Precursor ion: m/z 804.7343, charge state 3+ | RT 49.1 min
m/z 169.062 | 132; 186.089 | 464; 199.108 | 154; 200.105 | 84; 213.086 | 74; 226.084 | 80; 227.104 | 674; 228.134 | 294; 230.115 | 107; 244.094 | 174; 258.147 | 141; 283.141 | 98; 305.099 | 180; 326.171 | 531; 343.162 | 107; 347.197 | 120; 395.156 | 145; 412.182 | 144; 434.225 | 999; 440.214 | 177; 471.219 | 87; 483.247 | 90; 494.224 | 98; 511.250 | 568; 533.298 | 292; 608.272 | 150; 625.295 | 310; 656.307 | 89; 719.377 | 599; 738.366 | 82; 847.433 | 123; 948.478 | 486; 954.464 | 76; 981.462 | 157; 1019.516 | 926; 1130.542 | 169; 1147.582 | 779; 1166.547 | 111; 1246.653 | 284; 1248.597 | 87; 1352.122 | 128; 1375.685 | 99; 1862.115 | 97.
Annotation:
434.23 → y_4
1019.52 → y_9
1147.58 → y_10
227.10 → PE internal
719.38 → y_6
511.25 → b_5
326.17 → PEV internal
948.48 → y_8
186.09 → b_2
625.30 → b_6
228.13 → NL internal
533.30 → y_5
1246.65 → y_11
440.21 → NPEV internal
244.09 → NE internal
1130.54 → y_10-NH3
199.11 → PE-CO internal
608.27 → b_6-NH3
395.16 → b_4-NH3
412.18 → b_4
258.15 → y_2-H2O
169.06 → b_2-NH3
847.43 → y_7
347.20 → y_3
1166.55 → b_11
230.12 → TQ internal
343.16 → EVN internal
1375.69 → y_12
283.14 → b_3
494.22 → b_5-NH3
471.22 → NLNE internal
1248.60 → b_12-NH3
200.11 → QA internal
226.08 → NE-H2O internal
Proposed peptides:
* ANPEVNANLNEVQATQWVSAEK, probability 0.99
Modifications: none; Molecular formula: C103H162N30O37; Calculated monoisotopic mass: 2411.1717 Da; Precursor mass error: +3.9 ppm; Matched intensity: 91%; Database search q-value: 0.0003; Protein's organism: Sordaria macrospora; Measured neutral mass: 2411.181 Da; Order not shown by the fragments: A1-N2, A7-N10, A20-K22

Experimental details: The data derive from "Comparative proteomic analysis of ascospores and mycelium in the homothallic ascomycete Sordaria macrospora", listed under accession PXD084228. Sample species: Sordaria macrospora. Recorded for this sample: genotype: wild type; medium: SWG medium. Digestion of the proteins employed trypsin. Setup: Q Exactive HF, HCD.